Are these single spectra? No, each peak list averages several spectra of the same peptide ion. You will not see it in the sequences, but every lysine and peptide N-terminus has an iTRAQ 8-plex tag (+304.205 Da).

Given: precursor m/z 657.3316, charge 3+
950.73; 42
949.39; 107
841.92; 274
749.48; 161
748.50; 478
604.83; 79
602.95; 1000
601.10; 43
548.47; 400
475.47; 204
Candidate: GSDSANLDSAAEIM[+15.9949]IR (60%) or anything else (40%)
Fragment annotation:
* 475.47 = b7(2+)
* 548.47 = y4
* 602.95 = b10-H2O(2+)
* 748.50 = y6
* 749.48 = y6 iso1
* 841.92 = b14(2+)
* 949.39 = b7

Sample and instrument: The analysed material came from Arabidopsis thaliana. Frag. method: CID. The fragment scans are low resolution (about ±0.5 m/z).